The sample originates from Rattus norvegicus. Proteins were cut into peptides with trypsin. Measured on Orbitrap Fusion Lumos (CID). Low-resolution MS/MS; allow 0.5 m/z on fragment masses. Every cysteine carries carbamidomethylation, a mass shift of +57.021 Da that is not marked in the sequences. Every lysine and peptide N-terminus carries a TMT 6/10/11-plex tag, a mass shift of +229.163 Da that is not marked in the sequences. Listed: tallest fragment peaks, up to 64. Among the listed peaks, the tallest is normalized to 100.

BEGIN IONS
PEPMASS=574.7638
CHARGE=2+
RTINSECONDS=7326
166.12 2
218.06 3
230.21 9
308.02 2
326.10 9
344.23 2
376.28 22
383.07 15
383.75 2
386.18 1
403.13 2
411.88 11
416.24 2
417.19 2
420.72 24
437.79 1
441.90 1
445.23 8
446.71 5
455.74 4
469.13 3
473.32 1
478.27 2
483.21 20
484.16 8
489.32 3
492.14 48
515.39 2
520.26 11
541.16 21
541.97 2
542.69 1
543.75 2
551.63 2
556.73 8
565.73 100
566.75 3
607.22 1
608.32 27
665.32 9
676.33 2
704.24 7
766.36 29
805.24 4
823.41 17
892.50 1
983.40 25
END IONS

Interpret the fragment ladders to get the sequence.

The 2+ precursor ion, m/z 574.7638, has neutral mass 1147.513 Da.

y ladder, starting at 19.018 for water plus a proton, read from the C-terminus:
y1 166.12: +147.10 = F
y2 326.10: +159.98 = C(+57.02)
y3 383.07: +56.97 = G
y5 541.16: +158.09 = a gap (could be A + S, or G + T, in either order)
y6 704.24: +163.08 = Y
y7 805.24: +101.00 = T
Subtracting the last y ion from MH+: 343.28 = N with the terminal +229.16

Beginning at a proton (1.007), read the b ions from the N-terminus:
b1 344.23: +343.22 = N with the terminal +229.16
b2 445.23: +101.00 = T
b3 608.32: +163.09 = Y
b4 665.32: +57.00 = G
b5 766.36: +101.04 = T
b6 823.41: +57.05 = G
b7 983.40: +159.99 = C(+57.02)
From: last b ion; to: whole peptide (MH+ - H2O); difference: 147.11 = F

Assigned peptide NTYGTGCF, theoretical mass 1147.517 Da.

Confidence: secure, 99%
Marked peaks:
m/z 565.73: p-H2O++
m/z 766.36: b5
m/z 608.32: b3
m/z 983.40: b7
m/z 541.16: y5
m/z 823.41: b6
m/z 383.07: y3
m/z 326.10: y2
m/z 665.32: b4
m/z 445.23: b2
m/z 704.24: y6
m/z 805.24: y7
m/z 166.12: y1
m/z 541.97: y5 13C
m/z 417.19: a2
m/z 344.23: b1